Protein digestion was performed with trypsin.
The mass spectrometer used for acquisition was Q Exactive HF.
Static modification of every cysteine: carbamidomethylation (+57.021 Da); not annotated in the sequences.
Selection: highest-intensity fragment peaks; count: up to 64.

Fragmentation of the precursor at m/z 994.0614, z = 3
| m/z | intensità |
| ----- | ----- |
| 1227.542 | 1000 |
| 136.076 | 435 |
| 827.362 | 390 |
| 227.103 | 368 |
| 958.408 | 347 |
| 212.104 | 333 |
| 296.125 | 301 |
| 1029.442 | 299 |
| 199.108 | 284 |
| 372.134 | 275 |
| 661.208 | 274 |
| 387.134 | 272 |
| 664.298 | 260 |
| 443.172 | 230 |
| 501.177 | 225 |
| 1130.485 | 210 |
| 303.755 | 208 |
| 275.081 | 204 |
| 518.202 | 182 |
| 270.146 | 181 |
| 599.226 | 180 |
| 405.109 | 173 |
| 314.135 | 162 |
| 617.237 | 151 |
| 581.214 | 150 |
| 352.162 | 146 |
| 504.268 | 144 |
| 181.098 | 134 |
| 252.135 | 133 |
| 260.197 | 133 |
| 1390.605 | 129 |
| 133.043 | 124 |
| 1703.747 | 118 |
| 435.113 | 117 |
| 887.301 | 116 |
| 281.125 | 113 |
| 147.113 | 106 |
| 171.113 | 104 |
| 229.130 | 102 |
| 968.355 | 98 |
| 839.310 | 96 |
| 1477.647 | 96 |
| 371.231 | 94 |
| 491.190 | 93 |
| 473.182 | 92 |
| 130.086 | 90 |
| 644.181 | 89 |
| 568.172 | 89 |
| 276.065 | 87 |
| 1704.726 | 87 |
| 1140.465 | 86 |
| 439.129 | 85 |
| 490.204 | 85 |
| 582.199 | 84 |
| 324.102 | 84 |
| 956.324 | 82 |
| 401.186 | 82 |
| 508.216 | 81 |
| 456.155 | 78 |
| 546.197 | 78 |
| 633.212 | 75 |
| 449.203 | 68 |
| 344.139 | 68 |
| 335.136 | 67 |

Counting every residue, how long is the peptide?
25 residues long.

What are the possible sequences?
1. SSPNCAPECNCPESYPTAMYCDELK - 99%

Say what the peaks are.
ion	m/z
y10	1227.542
imm Y	136.076
y6	827.362
y7	958.408
PES-H2O internal	296.125
y8	1029.442
PNC internal	372.134
PECNC internal	661.208
PEC internal	387.134
y5	664.298
PNCA internal	443.172
PECN internal	501.177
y9	1130.485
a5	518.202
PTA internal	270.146
b6-H2O	599.226
CDE internal	405.109
PES internal	314.135
b6	617.237
y4	504.268
PTA-H2O internal	252.135
y2	260.197
y11	1390.605
imm C(cam)	133.043
y14	1703.747
CNC internal	435.113
y1	147.113
y12	1477.647
y3-H2O	371.231
y1-NH3	130.086
YCDE internal	568.172
YCD internal	439.129
PTAM internal	401.186
b5	546.197
SYPT internal	449.203

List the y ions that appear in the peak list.
y1, y2, y4, y5, y6, y7, y8, y9, y10, y11, y12 and y14.

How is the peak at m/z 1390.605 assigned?
Ion y11 is the peak at m/z 1390.605: the last 11 residues (YPTAMYCDELK), charge 1+.